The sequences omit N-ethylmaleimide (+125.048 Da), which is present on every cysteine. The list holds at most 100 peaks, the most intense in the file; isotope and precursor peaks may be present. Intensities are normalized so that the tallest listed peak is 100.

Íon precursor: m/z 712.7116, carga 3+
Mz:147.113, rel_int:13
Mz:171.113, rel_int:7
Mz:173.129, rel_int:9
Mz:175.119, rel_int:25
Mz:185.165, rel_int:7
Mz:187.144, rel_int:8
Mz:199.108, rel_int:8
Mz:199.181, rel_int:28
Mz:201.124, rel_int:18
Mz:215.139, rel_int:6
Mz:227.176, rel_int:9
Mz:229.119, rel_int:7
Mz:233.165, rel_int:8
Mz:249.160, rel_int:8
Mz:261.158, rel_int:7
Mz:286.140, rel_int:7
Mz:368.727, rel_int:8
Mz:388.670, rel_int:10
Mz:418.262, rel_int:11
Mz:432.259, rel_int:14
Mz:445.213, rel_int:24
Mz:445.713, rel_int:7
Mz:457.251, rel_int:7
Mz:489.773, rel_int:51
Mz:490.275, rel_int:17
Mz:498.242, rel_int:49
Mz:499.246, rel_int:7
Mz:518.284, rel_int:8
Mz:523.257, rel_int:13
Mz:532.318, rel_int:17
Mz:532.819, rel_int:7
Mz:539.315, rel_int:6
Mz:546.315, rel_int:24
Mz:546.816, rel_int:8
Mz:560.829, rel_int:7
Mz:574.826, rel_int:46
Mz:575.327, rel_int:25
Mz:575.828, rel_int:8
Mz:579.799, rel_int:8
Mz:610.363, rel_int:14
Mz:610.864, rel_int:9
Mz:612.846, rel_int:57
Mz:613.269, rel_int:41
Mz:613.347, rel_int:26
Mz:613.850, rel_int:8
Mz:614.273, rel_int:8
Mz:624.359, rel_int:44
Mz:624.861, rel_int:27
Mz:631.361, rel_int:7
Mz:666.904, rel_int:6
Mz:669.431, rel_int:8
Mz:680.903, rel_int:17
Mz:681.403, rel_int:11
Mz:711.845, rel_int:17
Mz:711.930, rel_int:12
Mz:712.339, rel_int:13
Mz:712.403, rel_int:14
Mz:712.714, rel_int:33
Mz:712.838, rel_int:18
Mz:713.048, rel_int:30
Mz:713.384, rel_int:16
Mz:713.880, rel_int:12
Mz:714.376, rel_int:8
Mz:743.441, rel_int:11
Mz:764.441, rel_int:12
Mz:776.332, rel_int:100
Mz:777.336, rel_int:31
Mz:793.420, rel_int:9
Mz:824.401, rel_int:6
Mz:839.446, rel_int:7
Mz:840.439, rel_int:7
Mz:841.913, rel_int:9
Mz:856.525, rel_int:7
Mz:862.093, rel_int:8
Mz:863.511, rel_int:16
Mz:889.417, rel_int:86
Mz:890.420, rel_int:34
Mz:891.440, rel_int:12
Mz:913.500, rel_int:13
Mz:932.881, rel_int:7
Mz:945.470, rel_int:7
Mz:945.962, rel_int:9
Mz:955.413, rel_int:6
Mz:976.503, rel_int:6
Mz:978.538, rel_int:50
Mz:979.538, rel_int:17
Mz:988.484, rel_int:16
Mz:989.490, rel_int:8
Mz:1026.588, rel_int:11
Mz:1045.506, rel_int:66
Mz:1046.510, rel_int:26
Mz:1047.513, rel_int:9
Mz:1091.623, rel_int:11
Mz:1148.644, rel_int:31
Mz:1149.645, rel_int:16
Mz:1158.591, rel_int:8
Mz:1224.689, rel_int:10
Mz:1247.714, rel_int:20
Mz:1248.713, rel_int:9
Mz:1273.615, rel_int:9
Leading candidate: GKDRPPLVDIGVLYDGHER
Confidence: 0.99
Mods: none
Formula: C94H150N28O29
Monoisotopic mass: 2135.1124 Da
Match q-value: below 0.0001
From protein: DENN domain-containing protein Crag (Crag, Q9W3D3)
Position in protein: 91-109
Precursor neutral mass: 2135.113 Da
Order taken from the database: G1-R4, P5-L7, G16-E18
Annotation:
171.113 int(IG)
175.119 y1
229.119 int(DI)
286.140 int(DIG)
388.670 y6^2
432.259 b8^2
445.213 y7^2
445.713 y7^2 isotope
457.251 b4
489.773 b9^2
490.275 b9^2 isotope
498.242 y4
499.246 y4 isotope
523.257 y9^2
546.315 b10^2
546.816 b10^2 isotope
574.826 b11^2
575.327 b11^2 isotope
575.828 b11^2 2nd isotope
579.799 y10^2
613.269 y5
614.273 y5 isotope
624.359 b12^2
624.861 b12^2 isotope
680.903 b13^2
681.403 b13^2 isotope
712.714 p^3
713.048 p^3 isotope
713.384 p^3 2nd isotope
764.441 b7
776.332 y6
777.336 y6 isotope
839.446 b16-H2O^2
863.511 b8
889.417 y7
890.420 y7 isotope
978.538 b9
979.538 b9 isotope
988.484 y8
989.490 y8 isotope
1045.506 y9
1046.510 y9 isotope
1047.513 y9 2nd isotope
1091.623 b10
1148.644 b11
1149.645 b11 isotope
1158.591 y10
1247.714 b12
1248.713 b12 isotope
1273.615 y11
Looks chimeric with: VTPTLDEPVNIVK (2+, m/z 712.90): y1 147.113, b2 201.124, y6 669.431, y8 913.500, y9 1026.588, y11 1224.689

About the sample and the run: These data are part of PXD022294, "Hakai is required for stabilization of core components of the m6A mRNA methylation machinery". Organism(s): Drosophila melanogaster. Digestion enzyme: trypsin. Fragmentation by HCD; spectra measured on Q Exactive Plus.